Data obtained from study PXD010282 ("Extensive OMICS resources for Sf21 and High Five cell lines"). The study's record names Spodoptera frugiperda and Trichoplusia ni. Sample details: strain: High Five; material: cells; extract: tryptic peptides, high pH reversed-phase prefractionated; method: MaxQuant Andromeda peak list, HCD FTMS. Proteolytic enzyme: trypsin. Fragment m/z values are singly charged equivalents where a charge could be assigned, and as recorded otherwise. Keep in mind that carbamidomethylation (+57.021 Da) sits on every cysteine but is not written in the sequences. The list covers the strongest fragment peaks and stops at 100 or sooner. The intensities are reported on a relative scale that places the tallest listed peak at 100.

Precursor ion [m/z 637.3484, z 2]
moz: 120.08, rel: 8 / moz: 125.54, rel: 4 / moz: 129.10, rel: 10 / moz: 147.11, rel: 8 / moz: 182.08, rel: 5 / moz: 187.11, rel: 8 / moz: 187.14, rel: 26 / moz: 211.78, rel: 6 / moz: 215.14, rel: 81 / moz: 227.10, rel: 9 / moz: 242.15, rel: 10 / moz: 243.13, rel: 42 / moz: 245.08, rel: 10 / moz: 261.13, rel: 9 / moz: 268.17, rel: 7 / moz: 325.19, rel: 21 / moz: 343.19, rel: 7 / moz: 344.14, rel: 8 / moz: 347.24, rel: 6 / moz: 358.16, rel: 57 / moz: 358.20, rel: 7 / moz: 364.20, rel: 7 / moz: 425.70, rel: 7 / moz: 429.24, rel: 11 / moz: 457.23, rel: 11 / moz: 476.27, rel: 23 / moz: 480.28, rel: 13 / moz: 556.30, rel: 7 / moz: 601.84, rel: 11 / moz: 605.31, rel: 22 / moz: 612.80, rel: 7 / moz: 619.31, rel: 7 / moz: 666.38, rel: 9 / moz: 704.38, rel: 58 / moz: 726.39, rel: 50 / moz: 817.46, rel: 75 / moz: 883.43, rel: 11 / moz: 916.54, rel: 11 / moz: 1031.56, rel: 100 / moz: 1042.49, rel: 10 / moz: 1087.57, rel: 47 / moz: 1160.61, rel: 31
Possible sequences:
#1 IEDVIVETEVK (secure)
Explained intensity: 63%; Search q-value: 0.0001; Organism: Trichoplusia ni; Order taken from the database: T8-V10
Fragment annotation: 1031.56 y9, 215.14 a2, 817.46 y7, 704.38 y6, 358.16 b3, 243.13 b2, 1160.61 y10, 476.27 y4, 605.31 y5, 916.54 y8, 429.24 a4, 457.23 b4, 129.10 y1-18, 245.08 int(ED), 147.11 y1